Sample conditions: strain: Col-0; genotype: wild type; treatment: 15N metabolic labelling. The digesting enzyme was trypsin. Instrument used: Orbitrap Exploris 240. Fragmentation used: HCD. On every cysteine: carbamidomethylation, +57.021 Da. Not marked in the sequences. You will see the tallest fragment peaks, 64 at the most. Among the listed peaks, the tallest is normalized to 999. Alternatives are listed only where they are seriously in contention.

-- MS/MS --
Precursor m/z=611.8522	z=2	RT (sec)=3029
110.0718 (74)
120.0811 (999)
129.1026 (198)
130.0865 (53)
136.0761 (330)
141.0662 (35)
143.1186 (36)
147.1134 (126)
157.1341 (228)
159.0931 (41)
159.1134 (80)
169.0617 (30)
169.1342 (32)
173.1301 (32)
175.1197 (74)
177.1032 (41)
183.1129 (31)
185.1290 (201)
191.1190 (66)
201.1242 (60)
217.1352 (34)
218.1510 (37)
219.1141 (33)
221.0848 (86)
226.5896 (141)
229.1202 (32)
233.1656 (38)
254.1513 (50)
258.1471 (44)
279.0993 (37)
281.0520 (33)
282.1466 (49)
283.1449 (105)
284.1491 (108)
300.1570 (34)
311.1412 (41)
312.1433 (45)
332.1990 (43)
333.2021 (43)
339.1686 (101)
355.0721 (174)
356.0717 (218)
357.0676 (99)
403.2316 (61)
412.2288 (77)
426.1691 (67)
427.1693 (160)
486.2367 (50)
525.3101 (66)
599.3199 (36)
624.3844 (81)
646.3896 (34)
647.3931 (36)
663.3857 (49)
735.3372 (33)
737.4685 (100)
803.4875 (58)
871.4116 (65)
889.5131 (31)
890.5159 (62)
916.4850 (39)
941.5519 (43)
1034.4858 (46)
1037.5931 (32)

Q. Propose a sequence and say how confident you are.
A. (pyro)-QAVGFLVIHQK
P(correct): 99%

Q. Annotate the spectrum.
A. 120.0811 [imm F], 129.1026 [y1-H2O], 147.1134 [y1], 339.1686 [b4], 737.4685 [y6], 624.3844 [y5], 412.2288 [y3], 110.0718 [imm H], 525.3101 [y4], 130.0865 [y1-NH3], 254.1513 [a3], 486.2367 [b5], 282.1466 [b3], 258.1471 [y2-NH3], 941.5519 [y8], 599.3199 [b6]

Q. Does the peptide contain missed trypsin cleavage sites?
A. Missed sites: 0.